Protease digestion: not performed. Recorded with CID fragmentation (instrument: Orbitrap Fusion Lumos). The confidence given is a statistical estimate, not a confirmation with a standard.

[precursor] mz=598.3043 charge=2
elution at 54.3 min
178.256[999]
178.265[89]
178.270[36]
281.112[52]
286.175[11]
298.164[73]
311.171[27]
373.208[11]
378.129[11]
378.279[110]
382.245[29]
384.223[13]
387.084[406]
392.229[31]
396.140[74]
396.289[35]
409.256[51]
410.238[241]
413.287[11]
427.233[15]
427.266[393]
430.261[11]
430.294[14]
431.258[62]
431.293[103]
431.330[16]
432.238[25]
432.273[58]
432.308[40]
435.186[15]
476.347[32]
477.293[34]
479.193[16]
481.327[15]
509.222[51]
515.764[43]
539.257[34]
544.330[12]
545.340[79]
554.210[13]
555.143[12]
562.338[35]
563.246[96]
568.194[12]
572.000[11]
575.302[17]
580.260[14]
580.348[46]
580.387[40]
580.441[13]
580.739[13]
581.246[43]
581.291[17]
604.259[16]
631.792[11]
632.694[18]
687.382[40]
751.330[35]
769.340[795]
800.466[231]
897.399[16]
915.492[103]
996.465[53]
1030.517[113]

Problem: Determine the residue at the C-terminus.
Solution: Phenylalanine (F)

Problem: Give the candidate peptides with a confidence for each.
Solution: {"AKVQPYLDDF": "99%"}

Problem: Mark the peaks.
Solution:
281.112,y(2)
378.129,y(3)-H2O
396.140,y(3)
409.256,b(4)-H2O
410.238,b(4)-NH3
427.266,b(4)
509.222,y(4)
515.764,b(9)²⁺
604.259,internal PYLDD
687.382,b(6)
751.330,y(6)-H2O
769.340,y(6)
800.466,b(7)
897.399,y(7)
915.492,b(8)
996.465,y(8)
1030.517,b(9)

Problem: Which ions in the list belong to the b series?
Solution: b4, b6, b7, b8 and b9.

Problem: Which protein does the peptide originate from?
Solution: Apolipoprotein A-I (APOA1, P02647), residues 119 to 128.